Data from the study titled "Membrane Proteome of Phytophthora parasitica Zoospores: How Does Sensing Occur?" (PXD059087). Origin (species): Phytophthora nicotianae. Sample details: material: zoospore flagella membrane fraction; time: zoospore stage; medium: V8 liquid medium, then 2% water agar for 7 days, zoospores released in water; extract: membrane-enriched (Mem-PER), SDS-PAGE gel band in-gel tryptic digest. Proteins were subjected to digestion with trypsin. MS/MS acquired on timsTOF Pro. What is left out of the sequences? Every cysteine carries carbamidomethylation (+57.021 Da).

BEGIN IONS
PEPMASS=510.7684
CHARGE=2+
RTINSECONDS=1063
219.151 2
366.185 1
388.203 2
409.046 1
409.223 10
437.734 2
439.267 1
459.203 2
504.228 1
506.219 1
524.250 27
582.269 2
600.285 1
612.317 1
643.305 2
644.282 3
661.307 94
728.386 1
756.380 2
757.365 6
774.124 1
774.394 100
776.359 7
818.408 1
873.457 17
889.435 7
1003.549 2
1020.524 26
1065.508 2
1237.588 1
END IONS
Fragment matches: y3 +SFR (409.223); y4 +D (524.250); y5 +H (661.307); y6 +I (774.394); y7 +V (873.457); b5 (612.317); y5-H2O (643.305); y5-NH3 (644.282); y6-H2O (756.380); y6-NH3 (757.365); a2 (219.151)
Candidate: FVIHDSFR (likely, 80%); alternatively FVLHDSFR (unlikely, 20%)
Observed mass: 1019.522 Da